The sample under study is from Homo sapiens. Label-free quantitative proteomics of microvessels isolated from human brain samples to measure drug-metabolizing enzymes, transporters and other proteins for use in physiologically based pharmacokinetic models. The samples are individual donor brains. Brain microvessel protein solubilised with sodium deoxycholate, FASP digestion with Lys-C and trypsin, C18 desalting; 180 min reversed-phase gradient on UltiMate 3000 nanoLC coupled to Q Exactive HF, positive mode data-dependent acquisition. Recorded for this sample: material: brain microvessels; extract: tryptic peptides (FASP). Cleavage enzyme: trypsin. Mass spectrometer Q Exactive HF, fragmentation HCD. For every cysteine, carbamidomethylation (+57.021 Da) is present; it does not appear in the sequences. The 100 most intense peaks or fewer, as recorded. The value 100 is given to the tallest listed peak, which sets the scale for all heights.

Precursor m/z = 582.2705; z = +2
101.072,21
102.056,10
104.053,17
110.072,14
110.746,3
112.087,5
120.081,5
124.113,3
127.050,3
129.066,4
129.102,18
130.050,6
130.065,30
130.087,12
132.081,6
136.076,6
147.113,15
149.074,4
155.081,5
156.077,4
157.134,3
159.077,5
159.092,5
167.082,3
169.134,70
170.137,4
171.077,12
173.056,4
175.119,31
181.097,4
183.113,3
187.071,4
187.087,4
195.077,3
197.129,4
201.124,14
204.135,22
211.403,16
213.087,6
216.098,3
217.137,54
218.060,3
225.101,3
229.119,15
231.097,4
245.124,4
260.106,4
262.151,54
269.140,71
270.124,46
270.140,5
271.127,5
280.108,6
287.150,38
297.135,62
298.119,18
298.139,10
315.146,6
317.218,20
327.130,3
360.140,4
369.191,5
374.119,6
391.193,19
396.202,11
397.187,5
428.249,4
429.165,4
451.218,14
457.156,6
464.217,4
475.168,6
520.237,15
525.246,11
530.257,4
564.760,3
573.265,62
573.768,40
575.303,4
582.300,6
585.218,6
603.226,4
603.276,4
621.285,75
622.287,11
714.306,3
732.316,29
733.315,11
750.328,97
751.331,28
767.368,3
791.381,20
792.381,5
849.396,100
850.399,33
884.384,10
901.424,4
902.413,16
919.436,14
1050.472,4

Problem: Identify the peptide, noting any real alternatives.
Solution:
1) QWVETEESR (99%)

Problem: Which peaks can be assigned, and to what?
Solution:
849.396 → y7
750.328 → y6
621.285 → y5
573.265 → p-H2O++
297.135 → b2-H2O
262.151 → y2
573.768 → p-H2O++ isotope
287.150 → a2
850.399 → y7 isotope
175.119 → y1
732.316 → y6-H2O
751.331 → y6 isotope
101.072 → a1
391.193 → y3
298.119 → b2-NH3
229.119 → VE internal
520.237 → y4
201.124 → VE-CO internal
622.287 → y5 isotope
733.315 → y6-H2O isotope
396.202 → b3-H2O
525.246 → b4-H2O
884.384 → b7-H2O
102.056 → E immonium
298.139 → b2-H2O isotope
315.146 → b2
213.087 → ET-H2O internal
397.187 → b3-NH3
159.092 → W immonium
112.087 → R-NH3 immonium
231.097 → ET internal
360.140 → ETE internal
245.124 → y2-NH3
603.276 → y5-H2O

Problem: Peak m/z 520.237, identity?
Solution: It is y4 at m/z 520.237: the last 4 residues (EESR), charge 1+.

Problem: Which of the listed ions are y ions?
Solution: y1, y2, y3, y4, y5, y6 and y7.